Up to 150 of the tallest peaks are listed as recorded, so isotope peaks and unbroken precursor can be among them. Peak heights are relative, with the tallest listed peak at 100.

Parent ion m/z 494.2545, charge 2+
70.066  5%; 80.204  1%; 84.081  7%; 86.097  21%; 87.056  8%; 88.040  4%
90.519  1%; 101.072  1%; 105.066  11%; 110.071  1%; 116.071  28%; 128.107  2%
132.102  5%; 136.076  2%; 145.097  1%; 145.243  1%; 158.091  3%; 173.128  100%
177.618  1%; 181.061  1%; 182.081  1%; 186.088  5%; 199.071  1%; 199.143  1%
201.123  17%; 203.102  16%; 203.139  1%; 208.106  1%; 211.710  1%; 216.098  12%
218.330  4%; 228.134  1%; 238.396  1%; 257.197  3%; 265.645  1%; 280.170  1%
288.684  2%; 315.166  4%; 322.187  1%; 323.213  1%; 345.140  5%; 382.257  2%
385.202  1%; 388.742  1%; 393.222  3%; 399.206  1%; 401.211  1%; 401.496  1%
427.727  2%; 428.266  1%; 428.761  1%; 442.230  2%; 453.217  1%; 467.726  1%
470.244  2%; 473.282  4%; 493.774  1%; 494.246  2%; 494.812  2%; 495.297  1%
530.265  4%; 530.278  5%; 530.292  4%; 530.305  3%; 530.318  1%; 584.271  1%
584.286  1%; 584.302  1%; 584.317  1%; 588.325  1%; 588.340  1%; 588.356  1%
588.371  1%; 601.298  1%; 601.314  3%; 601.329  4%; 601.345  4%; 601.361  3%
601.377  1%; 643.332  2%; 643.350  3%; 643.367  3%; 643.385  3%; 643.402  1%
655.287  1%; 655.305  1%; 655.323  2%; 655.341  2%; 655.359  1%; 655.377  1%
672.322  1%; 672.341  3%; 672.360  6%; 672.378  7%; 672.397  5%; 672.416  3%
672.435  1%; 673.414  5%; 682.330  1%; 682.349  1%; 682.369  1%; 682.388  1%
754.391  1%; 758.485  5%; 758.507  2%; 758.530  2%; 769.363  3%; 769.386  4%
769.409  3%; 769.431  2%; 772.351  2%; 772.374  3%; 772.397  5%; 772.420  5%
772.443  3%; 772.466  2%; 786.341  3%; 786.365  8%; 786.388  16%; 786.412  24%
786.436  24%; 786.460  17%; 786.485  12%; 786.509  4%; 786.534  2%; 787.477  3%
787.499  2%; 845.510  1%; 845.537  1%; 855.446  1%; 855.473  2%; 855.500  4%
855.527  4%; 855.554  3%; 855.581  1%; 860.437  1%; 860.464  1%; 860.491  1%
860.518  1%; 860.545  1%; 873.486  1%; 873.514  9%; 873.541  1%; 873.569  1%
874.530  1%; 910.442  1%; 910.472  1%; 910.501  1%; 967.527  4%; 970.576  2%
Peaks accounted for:
322.187,y2 +RF
393.222,y3 +A
530.278,y4 +H
265.645,y4++
643.367,y5 +I
772.420,y6 +E
216.098,b2 +SQ
345.140,b3 +E
754.391,y6-H2O
442.230,y7-NH3++
199.071,b2-NH3
86.097,imm(L/I)
101.072,imm(Q)
110.071,imm(H)
Likeliest peptide: SQEIHARF, more likely than not
Likely also present: SINAQRNAL, charge 2, m/z 493.77; its peaks: y1 132.102, b2 201.123, y2 203.139, b3 315.166, y4 473.282, y5 601.345, y6 672.378, b8 855.446

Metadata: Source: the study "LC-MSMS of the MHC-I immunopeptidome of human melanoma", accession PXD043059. Source organism: Homo sapiens. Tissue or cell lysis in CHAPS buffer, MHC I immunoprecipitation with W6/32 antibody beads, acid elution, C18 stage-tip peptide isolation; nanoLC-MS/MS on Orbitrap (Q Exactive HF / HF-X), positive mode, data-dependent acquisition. Experimental condition: extract: MHC class I immunoprecipitated peptides. Sample preparation did not include digestion with a protease.